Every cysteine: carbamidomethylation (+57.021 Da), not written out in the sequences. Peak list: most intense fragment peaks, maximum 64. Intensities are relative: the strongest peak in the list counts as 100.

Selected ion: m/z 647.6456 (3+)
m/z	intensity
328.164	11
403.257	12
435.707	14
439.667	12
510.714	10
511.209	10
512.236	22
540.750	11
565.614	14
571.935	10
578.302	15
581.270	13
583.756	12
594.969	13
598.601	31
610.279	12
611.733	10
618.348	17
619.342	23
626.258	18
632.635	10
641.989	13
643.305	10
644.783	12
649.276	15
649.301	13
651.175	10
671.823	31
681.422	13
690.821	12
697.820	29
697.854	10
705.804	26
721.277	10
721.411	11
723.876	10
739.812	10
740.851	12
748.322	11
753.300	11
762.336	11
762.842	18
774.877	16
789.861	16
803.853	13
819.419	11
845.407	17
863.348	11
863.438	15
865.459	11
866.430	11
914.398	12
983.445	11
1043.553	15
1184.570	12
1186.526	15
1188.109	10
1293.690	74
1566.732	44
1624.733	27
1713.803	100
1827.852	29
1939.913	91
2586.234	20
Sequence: not identified
Precursor neutral mass: 1939.915 Da

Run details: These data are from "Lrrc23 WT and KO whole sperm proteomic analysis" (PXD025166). The sample was obtained from Mus musculus. Sperm lysed in 6 M urea, methanol-chloroform precipitation, Rapigest, DTT reduction, iodoacetamide alkylation, in-solution trypsin digestion, C18 tip cleanup; nanoLC C18 18-min gradient on timsTOF Pro, positive mode. Sample details: material: sperm; genotype: wild type; extract: urea lysate, trypsin digest. Enzyme used for proteolysis: trypsin. What were the spectra measured on? timsTOF Pro.